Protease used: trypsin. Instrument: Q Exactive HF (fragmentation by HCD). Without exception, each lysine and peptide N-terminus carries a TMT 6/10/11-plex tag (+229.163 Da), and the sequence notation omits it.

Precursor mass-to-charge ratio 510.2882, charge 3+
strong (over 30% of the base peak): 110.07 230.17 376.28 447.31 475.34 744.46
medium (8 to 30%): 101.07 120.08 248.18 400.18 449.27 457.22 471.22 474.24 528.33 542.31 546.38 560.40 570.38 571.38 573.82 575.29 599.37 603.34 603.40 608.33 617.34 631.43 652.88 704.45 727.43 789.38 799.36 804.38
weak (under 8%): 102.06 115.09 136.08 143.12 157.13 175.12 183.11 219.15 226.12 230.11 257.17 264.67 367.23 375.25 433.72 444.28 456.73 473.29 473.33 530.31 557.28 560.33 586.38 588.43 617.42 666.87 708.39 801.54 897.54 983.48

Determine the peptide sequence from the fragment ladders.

Precursor m/z 510.2882 at 3+ works out to 1527.843 Da neutral mass.

For the y series, read from the C-terminus and start from water plus a proton (19.018):
y1 376.28: +357.26 = K(+229.16)
y2 447.31: +71.03 = A
y3 546.38: +99.07 = V
y4 617.42: +71.04 = A
Remainder from the last y ion to MH+: 911.43 = an unassigned stretch

From a start of one proton (1.007), the b ions read from the N-terminal end:
b1 367.23: +366.22 = H with the terminal +229.16
b? 799.36: +432.13 = an unassigned stretch
b? 983.48: +184.12 = a gap (could be A + L/I, in either order)
From the final b ion to the whole peptide (MH+ minus water): 527.36 = an unassigned stretch

From b 799.36, y 617.42 and the neutral mass: 113.08 = L/I

Together the steps give H<gap 432.13>LAVAK, with each open stretch written as its mass. Mass does not tell L from I, so L stands for either.

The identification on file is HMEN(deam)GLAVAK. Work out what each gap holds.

432.13 Da is MEN(deam)G, whose residues add up to 432.131.
The whole peptide comes to 1527.848 Da, against 1527.843 measured.

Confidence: 90%
Annotation: 102.06 is imm(E), 110.07 is imm(H), 230.17 is tag ion, 367.23 is b1+, 376.28 is y1+, 400.18 is b5++, 447.31 is y2+, 456.73 is b6++, 546.38 is y3+, 617.42 is y4+, 799.36 is b5+, 983.48 is b7+